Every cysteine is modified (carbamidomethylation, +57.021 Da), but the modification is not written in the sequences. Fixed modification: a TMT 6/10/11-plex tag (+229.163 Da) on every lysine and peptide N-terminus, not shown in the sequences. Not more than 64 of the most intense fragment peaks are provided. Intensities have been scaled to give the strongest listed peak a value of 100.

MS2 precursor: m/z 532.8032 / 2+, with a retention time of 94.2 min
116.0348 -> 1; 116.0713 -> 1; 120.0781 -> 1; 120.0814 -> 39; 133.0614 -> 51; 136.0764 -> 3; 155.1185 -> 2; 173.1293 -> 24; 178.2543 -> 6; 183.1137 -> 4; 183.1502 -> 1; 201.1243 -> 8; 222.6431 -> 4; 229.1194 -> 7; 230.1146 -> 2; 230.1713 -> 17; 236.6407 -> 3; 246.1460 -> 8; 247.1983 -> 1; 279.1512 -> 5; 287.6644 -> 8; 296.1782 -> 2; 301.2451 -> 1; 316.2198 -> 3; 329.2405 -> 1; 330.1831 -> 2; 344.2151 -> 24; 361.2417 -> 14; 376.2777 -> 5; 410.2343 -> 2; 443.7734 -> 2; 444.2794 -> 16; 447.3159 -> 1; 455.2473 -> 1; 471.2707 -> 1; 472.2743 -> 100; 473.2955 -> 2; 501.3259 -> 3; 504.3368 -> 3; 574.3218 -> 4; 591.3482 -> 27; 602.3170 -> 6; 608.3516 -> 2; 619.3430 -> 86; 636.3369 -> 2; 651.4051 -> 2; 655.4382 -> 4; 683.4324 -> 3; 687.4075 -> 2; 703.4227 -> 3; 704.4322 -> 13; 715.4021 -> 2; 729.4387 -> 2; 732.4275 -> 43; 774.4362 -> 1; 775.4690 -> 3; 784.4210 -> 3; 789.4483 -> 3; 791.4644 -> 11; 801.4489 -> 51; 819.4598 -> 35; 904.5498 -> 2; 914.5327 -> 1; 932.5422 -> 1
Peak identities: 133.0614 is y1 | 246.1460 is y2 | 344.2151 is b1 | 472.2743 is b2 | 619.3430 is b3 | 732.4275 is b4 | 819.4598 is b5 | 932.5422 is b6 | 116.0348 is y1-NH3 | 229.1194 is y2-NH3 | 455.2473 is b2-NH3 | 602.3170 is b3-NH3 | 715.4021 is b4-NH3 | 801.4489 is b5-H2O | 914.5327 is b6-H2O | 316.2198 is a1 | 444.2794 is a2 | 591.3482 is a3 | 704.4322 is a4 | 791.4644 is a5 | 904.5498 is a6 | 173.1293 is LS-CO internal | 183.1137 is LS-H2O internal | 201.1243 is LS internal | 120.0814 is Imm-F | 230.1713 is tag ion
Putative peptide: NQFLSLN
Confidence: 99%
Modified residues: only the fixed ones
Elemental formula: C45[13C]4H78N11[15N]O14
Calculated monoisotopic mass: 1063.5865 Da
Explained intensity: 84%
Protein match: Putative cell wall binding repeat 2-containing protein (Dhaf_4482, B8FWI5)
Location: 195-201
Taxon: Desulfitobacterium hafniense
Precursor neutral mass: 1063.592 Da
Order not shown by the fragments: none

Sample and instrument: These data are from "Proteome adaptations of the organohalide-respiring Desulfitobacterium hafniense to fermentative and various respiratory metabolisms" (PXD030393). In terms of species, the sample is from Desulfitobacterium hafniense DCB-2. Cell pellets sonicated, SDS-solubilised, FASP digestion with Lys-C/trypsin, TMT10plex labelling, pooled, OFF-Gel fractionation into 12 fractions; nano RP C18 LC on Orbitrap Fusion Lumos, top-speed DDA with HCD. Conditions of this sample: strain: DCB-2; material: cells; extract: OFF-Gel peptide fraction; fraction: 06. Digestion of the proteins employed trypsin. Acquired on Orbitrap Fusion Lumos with HCD.